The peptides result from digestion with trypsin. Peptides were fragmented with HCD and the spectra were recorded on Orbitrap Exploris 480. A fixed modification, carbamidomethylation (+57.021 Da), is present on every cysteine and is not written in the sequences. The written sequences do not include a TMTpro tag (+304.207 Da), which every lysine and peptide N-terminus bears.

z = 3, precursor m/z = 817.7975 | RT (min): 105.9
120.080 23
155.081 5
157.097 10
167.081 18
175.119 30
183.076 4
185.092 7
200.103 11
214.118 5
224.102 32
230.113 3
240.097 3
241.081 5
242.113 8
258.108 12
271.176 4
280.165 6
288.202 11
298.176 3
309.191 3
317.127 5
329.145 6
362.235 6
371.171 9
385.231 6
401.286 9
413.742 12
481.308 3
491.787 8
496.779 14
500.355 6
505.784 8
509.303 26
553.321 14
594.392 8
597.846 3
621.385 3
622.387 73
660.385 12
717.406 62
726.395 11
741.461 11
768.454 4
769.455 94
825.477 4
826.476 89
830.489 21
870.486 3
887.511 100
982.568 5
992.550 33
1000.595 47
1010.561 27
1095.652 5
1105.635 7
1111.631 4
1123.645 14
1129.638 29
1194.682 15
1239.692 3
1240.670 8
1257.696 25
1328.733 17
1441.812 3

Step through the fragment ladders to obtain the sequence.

Precursor: m/z 817.7975; charge: 3+; neutral mass: 2450.371 Da.

Reading the y ions from the C-terminus, with water plus a proton (19.018) as the start:
y1 175.119: +156.101 = R
y2 288.202: +113.083 = L/I
y3 401.286: +113.084 = L/I
y4 500.355: +99.069 = V
y5 660.385: +160.030 = C(+57.02)
y6 717.406: +57.021 = G
y7 830.489: +113.083 = L/I
y8 887.511: +57.022 = G
y9 1000.595: +113.084 = L/I
y10 1129.638: +129.043 = E
y11 1257.696: +128.058 = Q
y12 1328.733: +71.037 = A
y13 1441.812: +113.079 = L/I
Delta mass, final y ion to intact peptide (MH+): 1009.57 = an unassigned stretch

b fragments, read from the N-terminus, starting with one proton (1.007):
b1 362.235: +361.228 = G with the terminal +304.21
b2 509.303: +147.068 = F
b3 622.387: +113.084 = L/I
b4 769.455: +147.068 = F
b5 826.476: +57.021 = G
b7 1010.561: +184.085 = a gap that fits P + S (order open)
b8 1123.645: +113.084 = L/I
b9 1194.682: +71.037 = A

The steps fix GFLFG(184.085 Da)LAQELGLGCVLLR, where a mass stands for residues that they leave open. I and L are not distinguished.

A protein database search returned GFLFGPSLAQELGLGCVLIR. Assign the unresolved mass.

- PS: calculated 184.085, observed 184.085
Peptide mass: 2450.368 Da (calculated).

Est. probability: 99%
Matched peaks:
- 175.119: y1
- 288.202: y2
- 401.286: y3
- 500.355: y4
- 660.385: y5
- 717.406: y6
- 830.489: y7
- 887.511: y8
- 1000.595: y9
- 1129.638: y10
- 1257.696: y11
- 1328.733: y12
- 1441.812: y13
- 362.235: b1
- 509.303: b2
- 622.387: b3
- 769.455: b4
- 826.476: b5
- 1010.561: b7
- 1123.645: b8
- 1194.682: b9
- 271.176: y2-NH3
- 870.486: y8-NH3
- 1111.631: y10-H2O
- 1239.692: y11-H2O
- 1240.670: y11-NH3
- 992.550: b7-H2O
- 1105.635: b8-H2O
- 481.308: a2
- 594.392: a3
- 741.461: a4
- 982.568: a7
- 1095.652: a8
- 155.081: internal GP
- 157.097: internal PS-CO
- 167.081: internal PS-H2O
- 185.092: internal PS
- 200.103: internal AQ
- 224.102: internal GPS-H2O
- 230.113: internal QE-CO
- 240.097: internal QE-H2O
- 242.113: internal GPS
- 258.108: internal QE
- 280.165: internal PSL-H2O
- 298.176: internal PSL
- 317.127: internal GCV
- 329.145: internal AQE
- 120.080: imm(F)